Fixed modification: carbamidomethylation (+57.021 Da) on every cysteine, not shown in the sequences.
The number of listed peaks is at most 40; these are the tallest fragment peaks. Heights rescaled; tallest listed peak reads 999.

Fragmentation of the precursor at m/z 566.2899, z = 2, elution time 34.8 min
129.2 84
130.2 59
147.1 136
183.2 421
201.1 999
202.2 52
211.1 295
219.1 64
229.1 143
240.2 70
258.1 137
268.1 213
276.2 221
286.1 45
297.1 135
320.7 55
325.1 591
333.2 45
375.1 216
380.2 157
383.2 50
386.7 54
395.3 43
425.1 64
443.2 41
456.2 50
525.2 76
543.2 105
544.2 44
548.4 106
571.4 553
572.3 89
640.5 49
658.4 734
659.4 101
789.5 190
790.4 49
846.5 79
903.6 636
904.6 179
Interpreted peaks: 147.1 [y1]; 276.2 [y2]; 375.1 [y3]; 571.4 [y5]; 658.4 [y6]; 789.5 [y7]; 395.3 [y7^2]; 846.5 [y8]; 903.6 [y9]; 229.1 [b2]; 286.1 [b3]; 129.2 [y1-H2O]; 640.5 [y6-H2O]; 211.1 [b2-H2O]; 268.1 [b3-H2O]; 325.1 [b4-H2O]; 543.2 [b6-H2O]; 201.1 [a2]; 258.1 [a3 or y2-H2O]; 544.2 [b6-H2O isotope]; 572.3 [y5 isotope]; 659.4 [y6 isotope]; 790.4 [y7 isotope]; 904.6 [y9 isotope]
Top candidate: EVGGMSPVVEK (near certain)
Mods: none
Chemical formula: C48H82N12O17S
Monoisotopic mass: 1130.5642 Da
Share of listed intensity explained: 80%
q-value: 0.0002
Precursor neutral mass: 1130.565 Da
Residues whose order the peaks leave open: E1-V2, P7-V8

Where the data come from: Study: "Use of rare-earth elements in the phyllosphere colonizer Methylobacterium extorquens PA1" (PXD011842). This sample is of Methylorubrum extorquens PA1 origin. The sample: strain: PA1; material: bacterial cells. Digestion protease: trypsin. Acquisition: HCD on Orbitrap Fusion. The fragment scans are low resolution (about ±0.5 m/z).